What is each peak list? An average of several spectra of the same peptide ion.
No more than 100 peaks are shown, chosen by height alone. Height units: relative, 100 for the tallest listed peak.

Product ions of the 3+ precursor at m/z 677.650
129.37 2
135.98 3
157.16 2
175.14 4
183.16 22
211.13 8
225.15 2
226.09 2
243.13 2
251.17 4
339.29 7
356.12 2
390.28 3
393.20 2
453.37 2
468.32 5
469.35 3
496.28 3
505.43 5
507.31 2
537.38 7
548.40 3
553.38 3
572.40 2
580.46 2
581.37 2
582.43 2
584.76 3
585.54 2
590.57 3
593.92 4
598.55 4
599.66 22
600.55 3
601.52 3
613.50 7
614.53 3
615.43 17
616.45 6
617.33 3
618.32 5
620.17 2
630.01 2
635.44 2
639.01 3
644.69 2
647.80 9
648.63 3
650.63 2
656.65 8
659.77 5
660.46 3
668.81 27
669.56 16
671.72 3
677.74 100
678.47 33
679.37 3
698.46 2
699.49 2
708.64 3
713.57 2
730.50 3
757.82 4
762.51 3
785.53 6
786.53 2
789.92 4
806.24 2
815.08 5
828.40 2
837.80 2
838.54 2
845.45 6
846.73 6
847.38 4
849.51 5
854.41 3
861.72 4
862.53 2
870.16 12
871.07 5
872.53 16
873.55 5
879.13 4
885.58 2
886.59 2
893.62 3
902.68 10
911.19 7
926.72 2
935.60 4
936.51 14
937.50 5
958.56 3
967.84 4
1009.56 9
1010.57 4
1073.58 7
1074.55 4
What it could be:
  PLQNYNDIHSSM[+15.9949]PQSQR [99%]
Modifications: oxidation on M12; Calculated mass: 2029.9276 Da; Share of listed intensity explained: 24%; Cleavages seen: 13 of 16
Labelled peaks: a2 183.16; y5 615.43; y8 936.51; b2 211.13; y15^2 911.19; y9 1073.58; y9^2 537.38; b3 339.29; b7 845.45; y7 849.51; y8 13C 937.50; y10^2 593.92; y1 175.14; y13^2 789.92; y9 13C 1074.55; y12^2 708.64; b6 730.50; y3 390.28; y6 762.51; b9^2 548.40; b8 958.56; b4 453.37; y1-H2O 157.16; b11^2 635.44; b7-NH3 828.40

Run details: Sample species: Zea mays. Fragmentation used: HCD. The fragment scans are low resolution (about ±0.5 m/z).